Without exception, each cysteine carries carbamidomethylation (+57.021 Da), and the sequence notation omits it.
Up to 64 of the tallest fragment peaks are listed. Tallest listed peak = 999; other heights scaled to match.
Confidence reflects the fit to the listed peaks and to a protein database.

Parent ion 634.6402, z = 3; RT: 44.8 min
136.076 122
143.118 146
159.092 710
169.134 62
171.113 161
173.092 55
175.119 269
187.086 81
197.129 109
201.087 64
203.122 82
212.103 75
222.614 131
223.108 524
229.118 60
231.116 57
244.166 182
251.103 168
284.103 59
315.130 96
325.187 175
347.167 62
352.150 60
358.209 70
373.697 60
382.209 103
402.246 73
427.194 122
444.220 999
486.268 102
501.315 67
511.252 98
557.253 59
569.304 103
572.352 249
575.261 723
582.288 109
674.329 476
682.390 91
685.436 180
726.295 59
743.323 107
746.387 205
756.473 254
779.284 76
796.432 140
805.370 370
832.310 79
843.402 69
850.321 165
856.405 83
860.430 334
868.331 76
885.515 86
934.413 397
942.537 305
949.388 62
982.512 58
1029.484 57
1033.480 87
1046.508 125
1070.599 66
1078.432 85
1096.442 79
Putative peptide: VAENAEELWNLM[Oxidation]QNPK (0.99)
Theoretical neutral mass: 1900.8989 Da
Precursor mass error: -0.1 ppm
Bonds covered: 8 of 15
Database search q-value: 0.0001
Protein's organism: Synechocystis sp.
Measured neutral mass: 1900.899 Da
Stretches of unproven order: V1-A2, E3-E7, L11-M12, P15-K16
Labelled peaks: 244.166 y(2), 358.209 y(3), 486.268 y(4), 746.387 y(6), 373.697 y(6)²⁺, 860.430 y(7), 1046.508 y(8), 171.113 b(2), 743.323 b(7), 856.405 b(8), 569.304 y(5)-CH4SO, 682.390 y(6)-CH4SO, 796.432 y(7)-CH4SO, 843.402 y(7)-NH3, 982.512 y(8)-CH4SO, 1029.484 y(8)-NH3, 726.295 b(7)-NH3, 143.118 a(2), 315.130 int(AEN), 159.092 imm W
Likely also present: SYTADDGSAVEMVMPGDR/3 at m/z 634.27, with 175.119 y(1), 251.103 b(2), 347.167 y(3), 352.150 b(3), 444.220 y(4), 575.261 y(5), 674.329 y(6), 805.370 y(7), 868.331 b(9), 934.413 y(8), 1033.480 y(9), 1096.442 b(11)

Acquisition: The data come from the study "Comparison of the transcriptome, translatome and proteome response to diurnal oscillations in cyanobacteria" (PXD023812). The sample comes from Synechocystis sp. PCC 6803 substr. GT-I. Digestion protease: trypsin. Recorded with HCD fragmentation (instrument: Q Exactive HF).